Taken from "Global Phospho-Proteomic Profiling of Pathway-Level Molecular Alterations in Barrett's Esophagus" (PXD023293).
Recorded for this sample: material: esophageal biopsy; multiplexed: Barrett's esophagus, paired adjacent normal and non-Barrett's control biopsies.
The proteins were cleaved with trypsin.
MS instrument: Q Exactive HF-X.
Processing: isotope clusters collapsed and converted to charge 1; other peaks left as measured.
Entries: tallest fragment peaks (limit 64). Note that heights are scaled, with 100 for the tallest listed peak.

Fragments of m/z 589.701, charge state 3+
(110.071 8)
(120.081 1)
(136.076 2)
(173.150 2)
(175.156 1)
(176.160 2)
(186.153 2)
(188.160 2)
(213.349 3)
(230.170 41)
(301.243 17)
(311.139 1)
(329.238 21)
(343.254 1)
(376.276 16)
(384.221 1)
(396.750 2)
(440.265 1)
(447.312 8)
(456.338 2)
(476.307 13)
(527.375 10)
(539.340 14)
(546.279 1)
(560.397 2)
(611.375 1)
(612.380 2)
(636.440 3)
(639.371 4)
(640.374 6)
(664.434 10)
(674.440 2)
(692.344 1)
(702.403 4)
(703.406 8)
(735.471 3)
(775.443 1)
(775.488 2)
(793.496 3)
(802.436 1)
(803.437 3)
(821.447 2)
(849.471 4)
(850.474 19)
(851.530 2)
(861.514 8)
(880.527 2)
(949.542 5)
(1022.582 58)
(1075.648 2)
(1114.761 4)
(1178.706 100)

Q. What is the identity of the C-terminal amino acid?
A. Lysine, K.

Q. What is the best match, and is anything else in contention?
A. {"(+229.16)-LIAHAGSLTNLAK(+229.16)": "99%"}

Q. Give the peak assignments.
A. 376.276 y1 | 447.312 y2 | 560.397 y3 | 674.440 y4 | 775.488 y5 | 343.254 b1 | 456.338 b2 | 527.375 b3 | 664.434 b4 | 735.471 b5 | 396.750 b6^2+ | 440.265 b7^2+ | 861.514 b7-H2O | 1075.648 b9-H2O | 636.440 a4 | 110.071 Imm-H | 230.170 tag ion